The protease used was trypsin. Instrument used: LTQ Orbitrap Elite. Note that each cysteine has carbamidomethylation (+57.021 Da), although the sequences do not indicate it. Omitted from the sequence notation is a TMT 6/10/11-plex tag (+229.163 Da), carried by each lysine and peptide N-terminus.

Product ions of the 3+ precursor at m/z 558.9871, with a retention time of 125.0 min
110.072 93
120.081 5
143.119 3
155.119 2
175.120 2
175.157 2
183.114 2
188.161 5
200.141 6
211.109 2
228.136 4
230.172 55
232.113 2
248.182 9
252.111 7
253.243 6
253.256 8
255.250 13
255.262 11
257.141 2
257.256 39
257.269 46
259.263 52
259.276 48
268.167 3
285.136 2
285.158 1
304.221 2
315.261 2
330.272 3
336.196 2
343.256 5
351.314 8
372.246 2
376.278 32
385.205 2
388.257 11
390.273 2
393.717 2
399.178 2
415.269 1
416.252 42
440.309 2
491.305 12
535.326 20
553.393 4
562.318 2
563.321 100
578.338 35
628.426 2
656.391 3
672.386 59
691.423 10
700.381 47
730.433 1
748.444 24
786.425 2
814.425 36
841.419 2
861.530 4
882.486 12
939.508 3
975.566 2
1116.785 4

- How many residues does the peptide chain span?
  10 residues long.

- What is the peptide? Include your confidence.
  1) WFHNLGLSDK [98%]

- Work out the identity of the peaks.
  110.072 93 immonium H
120.081 5 immonium F
143.119 3 n/a
155.119 2 n/a
175.120 2 n/a
175.157 2 n/a
183.114 2 n/a
188.161 5 n/a
200.141 6 internal NL-CO
211.109 2 n/a
228.136 4 internal NL
230.172 55 whole tag
232.113 2 n/a
248.182 9 n/a
252.111 7 internal HN
253.243 6 n/a
253.256 8 n/a
255.250 13 n/a
255.262 11 n/a
257.141 2 internal FH-CO
257.256 39 n/a
257.269 46 n/a
259.263 52 n/a
259.276 48 n/a
268.167 3 n/a
285.136 2 internal FH
285.158 1 internal NLG
304.221 2 n/a
315.261 2 n/a
330.272 3 n/a
336.196 2 n/a
343.256 5 n/a
351.314 8 n/a
372.246 2 n/a
376.278 32 y1
385.205 2 n/a
388.257 11 a1
390.273 2 n/a
393.717 2 n/a
399.178 2 internal FHN
415.269 1 n/a
416.252 42 b1
440.309 2 n/a
491.305 12 y2
535.326 20 a2
553.393 4 n/a
562.318 2 n/a
563.321 100 b2
578.338 35 y3
628.426 2 n/a
656.391 3 n/a
672.386 59 a3
691.423 10 y4
700.381 47 b3
730.433 1 y5-H2O
748.444 24 y5
786.425 2 a4
814.425 36 b4
841.419 2 n/a
861.530 4 y6
882.486 12 n/a
939.508 3 n/a
975.566 2 y7
1116.785 4 n/a

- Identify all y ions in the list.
  y1, y2, y3, y4, y5, y6 and y7.

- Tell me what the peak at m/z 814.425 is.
  Ion: b4. m/z: 814.425. Corresponds to the first 4 residues (WFHN), charge 1+.

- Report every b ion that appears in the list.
  b1, b2, b3 and b4.